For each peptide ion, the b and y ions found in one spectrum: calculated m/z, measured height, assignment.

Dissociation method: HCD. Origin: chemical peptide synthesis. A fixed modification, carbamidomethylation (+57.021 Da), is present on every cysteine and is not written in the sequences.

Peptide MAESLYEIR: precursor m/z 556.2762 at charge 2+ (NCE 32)
175.119;16 [y1]
203.085;63 [b2]
288.203;35 [y2]
290.658;2 [y4(2+)]
332.127;16 [b3]
347.200;1 [y5(2+)]
390.716;1 [y6(2+)]
417.246;21 [y3]
419.159;5 [b4]
580.309;64 [y4]
693.393;30 [y5]
780.425;88 [y6]
909.468;100 [y7]
980.505;65 [y8]

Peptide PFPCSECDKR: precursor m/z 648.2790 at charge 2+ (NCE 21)
175.119;1 [y1]
245.128;12 [b2]
303.214;11 [y2]
526.218;100 [y8(2+)]
599.753;10 [y9(2+)]
794.346;2 [y6]
993.344;9 [b8]
1051.430;25 [y8]
1121.439;2 [b9]

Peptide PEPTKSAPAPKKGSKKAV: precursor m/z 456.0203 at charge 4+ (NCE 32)
118.086;13 [y1]
189.123;19 [y2]
227.103;100 [b2]
277.153;2 [b5(2+)]
295.187;3 [y6(2+)]
314.875;2 [y9(3+)]
317.218;21 [y3]
320.669;6 [b6(2+)]
324.155;5 [b3]
356.187;12 [b7(2+)]
359.235;12 [y7(2+)]
370.905;38 [y11(3+)]
394.584;2 [y12(3+)]
411.571;1 [b12(3+)]
423.282;7 [y8(2+)]
425.203;9 [b4]
440.232;3 [b9(2+)]
445.313;4 [y4]
466.293;5 [y14(3+)]
471.808;91 [y9(2+)]
499.975;7 [y15(3+)]
507.327;27 [y10(2+)]
532.326;58 [y16(3+)]
553.298;5 [b5]
555.853;78 [y11(2+)]
575.340;2 [y17(3+)]
589.367;28 [y6]
591.372;19 [y12(2+)]
634.888;34 [y13(2+)]
698.935;17 [y14(2+)]
711.367;2 [b7]
717.462;28 [y7]
749.459;15 [y15(2+)]
845.557;7 [y8]
942.609;21 [y9]
1013.647;3 [y10]
1110.699;5 [y11]

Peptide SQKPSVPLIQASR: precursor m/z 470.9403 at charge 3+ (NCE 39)
175.119;45 [y1]
216.098;18 [b2]
231.127;3 [y4(2+)]
262.151;14 [y2]
314.177;4 [b6(2+)]
333.188;37 [y3]
344.193;5 [b3]
362.703;6 [b7(2+)]
392.737;10 [y7(2+)]
441.246;6 [b4]
461.247;94 [y4]
528.278;8 [b5]
574.331;100 [y5]
575.335;25 [b11(2+)]
627.346;33 [b6]
687.415;42 [y6]
784.468;29 [y7]
837.483;4 [b8]

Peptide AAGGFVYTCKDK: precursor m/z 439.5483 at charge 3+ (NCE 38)
143.081;54 [b2]
147.113;52 [y1]
200.103;4 [b3]
257.124;6 [b4]
262.140;16 [y2]
390.235;44 [y3]
407.692;9 [y6(2+)]
457.226;6 [y7(2+)]
530.760;5 [y8(2+)]
550.265;62 [y4]
651.313;80 [y5]
814.376;100 [y6]
913.445;35 [y7]

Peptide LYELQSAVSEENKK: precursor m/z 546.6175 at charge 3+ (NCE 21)
147.113;1 [y1]
277.155;20 [b2]
367.688;1 [y6(2+)]
406.197;5 [b3]
417.222;1 [y7(2+)]
452.740;1 [y8(2+)]
496.256;3 [y9(2+)]
519.281;2 [b4]
560.286;7 [y10(2+)]
616.828;18 [y11(2+)]
647.336;1 [y5]
647.340;1 [b5]
681.349;100 [y12(2+)]
734.368;4 [y6]
734.372;4 [b6]
762.881;33 [y13(2+)]
833.436;1 [y7]
904.473;1 [y8]
904.477;1 [b8]
991.505;1 [y9]
991.509;1 [b9]

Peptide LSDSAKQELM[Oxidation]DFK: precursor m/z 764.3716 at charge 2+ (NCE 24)
147.113;17 [y1]
294.181;100 [y2]
403.182;5 [b4]
409.208;7 [y3]
474.219;8 [b5]
527.766;4 [y8(2+)]
556.244;7 [y4]
563.284;7 [y9(2+)]
602.314;15 [b6]
606.800;45 [y10(2+)]
617.785;12 [b11(2+)]
664.314;48 [y11(2+)]
669.328;16 [y5]
691.319;7 [b12(2+)]
707.830;34 [y12(2+)]
730.373;14 [b7]
798.370;21 [y6]
859.416;18 [b8]
926.429;25 [y7]
972.500;14 [b9]
1054.524;33 [y8]
1119.535;8 [b10]
1125.561;8 [y9]
1234.562;67 [b11]
1381.630;7 [b12]

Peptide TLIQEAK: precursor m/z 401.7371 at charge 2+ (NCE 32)
147.113;13 [y1]
215.139;33 [b2]
218.150;26 [y2]
294.671;3 [y5(2+)]
347.193;23 [y3]
351.213;1 [y6(2+)]
475.251;27 [y4]
588.335;100 [y5]
701.419;11 [y6]

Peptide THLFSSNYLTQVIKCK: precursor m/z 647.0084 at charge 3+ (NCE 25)
147.113;2 [y1]
239.114;50 [b2]
307.143;6 [y2]
352.198;22 [b3]
388.228;1 [y6(2+)]
435.238;6 [y3]
438.752;7 [y7(2+)]
475.722;4 [b8(2+)]
495.294;2 [y8(2+)]
499.266;3 [b4]
532.264;2 [b9(2+)]
548.323;7 [y4]
576.826;1 [y9(2+)]
582.788;4 [b10(2+)]
586.298;2 [b5]
633.847;1 [y10(2+)]
677.363;4 [y11(2+)]
696.351;3 [b12(2+)]
720.879;12 [y12(2+)]
775.449;6 [y6]
787.373;8 [b7]
794.414;48 [y13(2+)]
850.956;100 [y14(2+)]
876.497;19 [y7]
896.956;2 [b15(2+)]
950.437;11 [b8]
989.581;4 [y8]
1063.521;4 [b9]
1152.645;2 [y9]
1164.568;1 [b10]

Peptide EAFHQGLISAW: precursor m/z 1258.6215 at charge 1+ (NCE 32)
485.214;74 [b4]
613.273;95 [b5]
670.294;70 [b6]
783.378;100 [b7]
896.462;51 [b8]